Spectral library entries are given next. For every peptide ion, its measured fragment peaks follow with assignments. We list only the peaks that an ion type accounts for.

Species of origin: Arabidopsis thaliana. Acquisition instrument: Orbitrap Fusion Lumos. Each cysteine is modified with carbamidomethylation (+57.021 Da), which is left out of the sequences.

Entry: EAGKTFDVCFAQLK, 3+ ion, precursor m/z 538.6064
<peaks>
865.460 | 92 y7
848.417 | 59 b8
830.406 | 287 b8-18
766.393 | 873 y6
749.354 | 170 b7
731.337 | 1000 b7-18
707.364 | 86 y12^2
616.309 | 177 b6-18
606.362 | 988 y5
507.203 | 100 int(CFAQ)
469.241 | 141 b5-18
460.256 | 62 int(FAQL)
459.293 | 581 y4
388.255 | 132 y3
383.699 | 180 y6^2
379.144 | 96 int(CFA)
371.229 | 98 y3-17
370.245 | 92 y3-18
368.193 | 144 b4-18
364.151 | 95 int(TFD)
347.172 | 190 int(FAQ)
308.107 | 67 int(CF)
303.685 | 63 y5^2
280.112 | 107 int(CF-28)
260.197 | 211 y2
235.126 | 64 b5-18^2
200.104 | 74 int(AQ)
186.124 | 200 int(GK)
183.077 | 101 b2-18
173.092 | 130 a2
147.113 | 173 y1
133.043 | 504 Imm-C(cam)
130.086 | 75 y1-17
129.103 | 378 y1-18
120.081 | 470 Imm-F
</peaks>
Reliability: 99%

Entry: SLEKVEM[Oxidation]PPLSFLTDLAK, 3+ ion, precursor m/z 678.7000
<peaks>
1201.682 | 272 y11
1104.633 | 331 y10
1007.585 | 178 y9
930.454 | 78 b8
917.487 | 78 y16^2
894.495 | 929 y8
833.408 | 1000 b7
815.398 | 82 b7-18
807.464 | 294 y7
769.410 | 249 b7-64
686.372 | 206 b6
660.394 | 222 y6
657.369 | 72 precursor-64^3
601.346 | 842 y11^2
592.341 | 82 y11-18^2
557.330 | 75 b5
552.820 | 80 y10^2
547.309 | 214 y5
539.318 | 77 b5-18
504.250 | 113 int(KVEM[Oxidation])
465.735 | 133 b8^2
446.261 | 69 y4
417.207 | 345 b7^2
395.230 | 68 y7-18^2
331.235 | 73 y3
330.167 | 78 b3
308.198 | 73 int(PPL)
258.145 | 76 int(EK)
240.135 | 94 int(EK-18)
218.150 | 67 y2
211.144 | 58 int(PL)
201.124 | 389 b2
200.139 | 68 y2-18
183.149 | 121 int(PL-28)
173.129 | 752 a2
147.113 | 173 y1
130.086 | 60 y1-17
129.103 | 349 y1-18
120.081 | 302 Imm-F
</peaks>
Reliability: 99%